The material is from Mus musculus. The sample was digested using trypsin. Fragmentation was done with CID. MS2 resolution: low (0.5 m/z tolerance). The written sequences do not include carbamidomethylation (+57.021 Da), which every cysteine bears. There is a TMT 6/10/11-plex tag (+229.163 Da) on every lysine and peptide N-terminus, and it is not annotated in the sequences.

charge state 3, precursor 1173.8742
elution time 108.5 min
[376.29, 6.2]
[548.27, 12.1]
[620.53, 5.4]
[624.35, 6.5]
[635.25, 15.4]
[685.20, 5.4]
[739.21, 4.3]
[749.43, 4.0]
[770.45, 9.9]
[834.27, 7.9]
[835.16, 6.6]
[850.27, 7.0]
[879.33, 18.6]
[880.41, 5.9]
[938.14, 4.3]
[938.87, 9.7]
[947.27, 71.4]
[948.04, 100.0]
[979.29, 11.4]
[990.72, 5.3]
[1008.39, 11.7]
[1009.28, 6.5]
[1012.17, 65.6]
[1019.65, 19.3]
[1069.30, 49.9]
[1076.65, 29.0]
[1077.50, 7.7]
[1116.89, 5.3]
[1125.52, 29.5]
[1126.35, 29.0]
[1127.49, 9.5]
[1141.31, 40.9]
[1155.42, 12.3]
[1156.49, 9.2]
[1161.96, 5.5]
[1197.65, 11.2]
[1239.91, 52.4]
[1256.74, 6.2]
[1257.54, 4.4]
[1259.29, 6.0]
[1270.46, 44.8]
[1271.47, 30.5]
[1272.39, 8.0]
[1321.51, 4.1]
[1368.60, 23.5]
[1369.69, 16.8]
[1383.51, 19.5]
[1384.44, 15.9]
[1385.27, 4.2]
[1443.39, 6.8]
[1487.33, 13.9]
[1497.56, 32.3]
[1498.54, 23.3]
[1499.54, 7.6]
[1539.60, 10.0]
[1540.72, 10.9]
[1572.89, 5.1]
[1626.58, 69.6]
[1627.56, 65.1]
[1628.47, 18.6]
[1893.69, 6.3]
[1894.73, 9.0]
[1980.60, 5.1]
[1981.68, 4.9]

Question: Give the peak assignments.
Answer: {"376.29": "y1 +K", "548.27": "y3 +GD", "635.25": "y4 +S", "879.33": "y6 +DE", "1008.39": "y7 +E", "1155.42": "y8 +F", "1270.46": "y9 +D", "1383.51": "y10 +I", "1539.60": "y12 +GV", "770.45": "y12^2", "834.27": "y13^2 +Q", "1893.69": "y15 +PE", "947.27": "y15^2", "1012.17": "y16^2 +E", "1076.65": "y17^2 +E", "1141.31": "y18^2 +E", "1197.65": "y19^2 +L", "1487.33": "y24^2", "850.27": "b6", "979.29": "b7 +E", "1368.60": "b10 +FLE", "1497.56": "b11 +E", "749.43": "b11^2", "1626.58": "b12 +E", "990.72": "b15^2 +PEQ", "1019.65": "b16^2 +G", "1069.30": "b17^2 +V", "1125.52": "b18^2 +I", "1256.74": "b20^2 +DF", "1321.51": "b21^2 +E", "938.87": "y15-NH3^2 or y15-H2O^2", "880.41": "y6 iso1", "1009.28": "y7 iso1", "1156.49": "y8 iso1", "1271.47": "y9 iso1", "1369.69": "b10 iso1", "1384.44": "y10 iso1", "1498.54": "b11 iso1", "1540.72": "y12 iso1", "1627.56": "b12 iso1", "1894.73": "y15 iso1"}

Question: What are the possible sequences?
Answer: TSESSEEFLEEEPEQGVIDFEDESGDK (99%)

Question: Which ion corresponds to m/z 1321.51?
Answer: The ion at m/z 1321.51 is b21^2, corresponding to the first 21 residues (TSESSEEFLEEEPEQGVIDFE), charge 2+.

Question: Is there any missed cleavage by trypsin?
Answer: Missed sites: 0.

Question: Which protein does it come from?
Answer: Soluble lamin-associated protein of 75 kDa (Fam169a, Q5XG69), residues 373 to 399.